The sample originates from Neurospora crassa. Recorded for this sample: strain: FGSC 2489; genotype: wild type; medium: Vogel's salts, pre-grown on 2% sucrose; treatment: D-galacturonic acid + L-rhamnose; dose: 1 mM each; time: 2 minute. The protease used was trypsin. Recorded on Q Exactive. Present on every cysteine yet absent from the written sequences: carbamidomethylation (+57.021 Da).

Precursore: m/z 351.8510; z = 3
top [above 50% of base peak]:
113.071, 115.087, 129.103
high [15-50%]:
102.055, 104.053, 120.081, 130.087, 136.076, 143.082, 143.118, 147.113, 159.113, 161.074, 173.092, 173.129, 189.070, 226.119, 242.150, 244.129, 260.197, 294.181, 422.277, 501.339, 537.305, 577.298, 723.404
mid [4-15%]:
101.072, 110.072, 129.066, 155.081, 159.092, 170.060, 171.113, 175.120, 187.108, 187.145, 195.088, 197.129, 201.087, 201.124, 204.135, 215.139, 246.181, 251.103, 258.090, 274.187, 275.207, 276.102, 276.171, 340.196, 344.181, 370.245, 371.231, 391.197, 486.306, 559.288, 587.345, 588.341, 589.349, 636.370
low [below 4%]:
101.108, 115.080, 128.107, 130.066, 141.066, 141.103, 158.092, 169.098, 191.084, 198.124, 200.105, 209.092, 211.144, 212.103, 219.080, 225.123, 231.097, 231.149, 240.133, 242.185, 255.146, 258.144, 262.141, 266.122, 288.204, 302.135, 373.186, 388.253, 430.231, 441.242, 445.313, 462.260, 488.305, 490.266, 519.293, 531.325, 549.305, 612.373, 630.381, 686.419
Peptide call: AAGMSVDKFK (prob. 0.99)
Share of listed intensity explained: 37%
Backbone bonds with an ion: 8 of 9
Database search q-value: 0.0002
From protein: Nucleolar protein 58 (nop-58, Q8X066)
Protein positions: 513-522
Peak annotations: 101.108 is immonium K | 104.053 is immonium M | 115.087 is a_2 | 120.081 is immonium F | 129.103 is y_1-H2O | 130.087 is y_1-NH3 | 143.082 is b_2 | 147.113 is y_1 | 200.105 is b_3 | 258.090 is int(GMS-H2O) | 276.102 is int(GMS) | 276.171 is y_2-H2O | 294.181 is y_2 | 302.135 is int(SVD) | 391.197 is int(DKF) | 422.277 is y_3 | 430.231 is int(SVDK) | 490.266 is int(VDKF) | 519.293 is y_4-H2O | 537.305 is y_4 | 636.370 is y_5 | 723.404 is y_6